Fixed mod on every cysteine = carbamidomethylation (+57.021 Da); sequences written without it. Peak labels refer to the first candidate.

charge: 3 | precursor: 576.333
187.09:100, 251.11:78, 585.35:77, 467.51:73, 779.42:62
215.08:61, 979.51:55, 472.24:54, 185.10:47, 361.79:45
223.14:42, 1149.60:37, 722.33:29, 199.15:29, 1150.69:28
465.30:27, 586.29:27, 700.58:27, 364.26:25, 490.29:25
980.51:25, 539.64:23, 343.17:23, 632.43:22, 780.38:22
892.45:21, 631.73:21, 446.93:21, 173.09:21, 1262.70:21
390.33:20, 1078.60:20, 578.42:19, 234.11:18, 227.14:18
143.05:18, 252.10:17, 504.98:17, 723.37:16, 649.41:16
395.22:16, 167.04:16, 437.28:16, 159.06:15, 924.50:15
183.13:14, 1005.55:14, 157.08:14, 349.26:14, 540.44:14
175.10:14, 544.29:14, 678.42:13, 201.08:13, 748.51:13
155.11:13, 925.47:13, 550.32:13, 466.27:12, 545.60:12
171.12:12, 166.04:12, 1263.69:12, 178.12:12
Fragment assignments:
* 185.10 = y1 +R[+10.0083]
* 343.17 = y3 +SA
* 472.24 = y4 +E
* 585.35 = y5 +L
* 722.33 = y6 +H
* 361.79 = y6^2
* 779.42 = y7 +G
* 390.33 = y7^2
* 892.45 = y8 +L
* 446.93 = y8^2
* 979.51 = y9 +S
* 490.29 = y9^2
* 1078.60 = y10 +V
* 539.64 = y10^2
* 1149.60 = y11 +A
* 1262.70 = y12 +L
* 631.73 = y12^2
* 700.58 = y13^2 +H
* 467.51 = y13^3
* 215.08 = b2 +TL
* 465.30 = b4 +LH
* 578.42 = b5 +L
* 649.41 = b6 +A
* 748.51 = b7 +V
* 1005.55 = b10 +SLG
* 187.09 = a2
* 437.28 = a4
* 550.32 = a5
* 586.29 = y5 M+1
* 723.37 = y6 M+1
* 780.38 = y7 M+1
* 980.51 = y9 M+1
* 1150.69 = y11 M+1
* 1263.69 = y12 M+1
Top hit: TLLHLAVSLGHLESAR[+10.0083] [0.99]
Intensity explained: 66%
Protein's organism: Homo sapiens
Measured neutral mass: 1725.977 Da
Order taken from the database: T1-L2, S14-A15

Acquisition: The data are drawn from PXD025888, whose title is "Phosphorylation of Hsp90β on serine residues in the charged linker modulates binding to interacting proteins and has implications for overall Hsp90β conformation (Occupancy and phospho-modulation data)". The sample is from Homo sapiens. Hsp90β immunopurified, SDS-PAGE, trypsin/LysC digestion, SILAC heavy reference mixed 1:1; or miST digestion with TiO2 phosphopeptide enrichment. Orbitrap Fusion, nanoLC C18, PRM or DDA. The mass spectrometer used for acquisition was Orbitrap Fusion. Fragment m/z values are accurate only to about 0.5.